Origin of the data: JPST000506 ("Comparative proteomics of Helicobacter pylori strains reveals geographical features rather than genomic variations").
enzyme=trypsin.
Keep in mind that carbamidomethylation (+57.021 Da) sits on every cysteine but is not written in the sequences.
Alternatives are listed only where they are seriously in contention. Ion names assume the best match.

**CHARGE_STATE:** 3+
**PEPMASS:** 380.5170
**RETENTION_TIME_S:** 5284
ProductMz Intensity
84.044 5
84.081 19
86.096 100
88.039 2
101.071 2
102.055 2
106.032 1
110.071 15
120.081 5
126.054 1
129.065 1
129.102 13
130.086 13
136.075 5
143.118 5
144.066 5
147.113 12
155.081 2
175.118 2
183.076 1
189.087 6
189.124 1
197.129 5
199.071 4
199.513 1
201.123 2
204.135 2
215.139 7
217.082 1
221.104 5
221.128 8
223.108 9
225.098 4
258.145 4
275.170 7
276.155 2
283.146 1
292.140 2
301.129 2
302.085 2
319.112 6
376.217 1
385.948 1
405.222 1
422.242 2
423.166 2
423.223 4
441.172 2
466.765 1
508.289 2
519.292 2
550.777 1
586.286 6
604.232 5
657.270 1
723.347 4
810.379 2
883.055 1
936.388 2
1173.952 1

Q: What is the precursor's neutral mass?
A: Mass (neutral) 1138.529 Da, computed as (m/z − 1.00728) × 3.

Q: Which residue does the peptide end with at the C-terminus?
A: The residue is lysine (K).

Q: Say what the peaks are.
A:
  147.113 y1 +K
  276.155 y2 +E
  423.223 y3 +F
  586.286 y4 +Y
  723.347 y5 +H
  810.379 y6 +S
  129.102 y1-H2O
  130.086 y1-NH3
  258.145 y2-H2O
  201.123 a2
  189.087 TS internal
  199.071 DT-H2O internal
  217.082 DT internal
  225.098 SH internal
  301.129 HY internal
  441.172 DTSH internal
  84.044 imm(E-H2O)
  84.081 imm(K-NH3)
  86.096 imm(L/I)
  88.039 imm(D)
  102.055 imm(E)
  110.071 imm(H)
  120.081 imm(F)
  136.075 imm(Y)

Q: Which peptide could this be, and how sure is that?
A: IDTSHYFEK (very high)

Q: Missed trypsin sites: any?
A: No, none.

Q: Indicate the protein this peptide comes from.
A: DUF1882 domain-containing protein (DB721_00815, A0A1A9H603, Helicobacter pylori), residues 11 to 19; number of other genes with the same peptide: 25.

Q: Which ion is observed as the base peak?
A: You are looking at imm(L/I) at m/z 86.096, which corresponds to the immonium ion of leucine or isoleucine.

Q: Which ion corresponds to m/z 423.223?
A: The identity of the m/z 423.223 peak is y3: the last 3 residues (FEK), charge 1+.